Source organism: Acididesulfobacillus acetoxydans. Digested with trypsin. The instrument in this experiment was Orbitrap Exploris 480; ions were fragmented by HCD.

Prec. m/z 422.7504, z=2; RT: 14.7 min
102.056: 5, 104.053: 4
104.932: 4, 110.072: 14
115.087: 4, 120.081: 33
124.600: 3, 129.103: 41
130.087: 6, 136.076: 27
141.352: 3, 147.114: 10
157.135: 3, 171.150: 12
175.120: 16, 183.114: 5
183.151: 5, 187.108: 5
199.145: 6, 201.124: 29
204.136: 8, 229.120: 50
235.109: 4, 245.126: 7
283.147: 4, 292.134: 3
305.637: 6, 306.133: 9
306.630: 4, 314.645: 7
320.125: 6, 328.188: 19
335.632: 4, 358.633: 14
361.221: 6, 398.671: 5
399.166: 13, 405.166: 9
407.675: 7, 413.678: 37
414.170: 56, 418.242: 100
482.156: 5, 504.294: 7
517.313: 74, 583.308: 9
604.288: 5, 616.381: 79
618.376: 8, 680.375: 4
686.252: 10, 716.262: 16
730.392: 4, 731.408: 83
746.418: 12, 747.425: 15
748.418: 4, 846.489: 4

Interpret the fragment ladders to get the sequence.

Since the precursor at m/z 422.7504 has charge 2+, its neutral mass is 843.486 Da.

y-ion series, C-terminus onward, starting at 19.018 (water plus a proton):
y1 175.120: +156.102 = R
y3 361.221: +186.101 = possibly S + V (order not shown)
y4 418.242: +57.021 = G
y5 517.313: +99.071 = V
y6 616.381: +99.068 = V
y7 731.408: +115.027 = D
From the last y ion to the intact peptide (MH+): 113.09 = L/I

The b ions, taken from the N-terminus, build up from a proton (1.007):
b2 229.120: +228.113 = possibly D + L/I, or E + V, or M + P (order not shown)
b3 328.188: +99.068 = V

Partial sequence: LDVVG[186.101 Da]R. Mass does not tell L from I, so L stands for either.

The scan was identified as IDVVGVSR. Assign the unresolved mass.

VS weighs 186.100, for the gap of 186.101.
Its calculated mass is 843.481 Da, and the precursor gives 843.486.

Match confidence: confident
Ions assigned:
y1	175.120
y3	361.221
y4	418.242
y5	517.313
y6	616.381
y7	731.408
b2	229.120
b3	328.188
y2-NH3	245.126
a2	201.124
VV-CO internal	171.150
VS internal	187.108
VV internal	199.145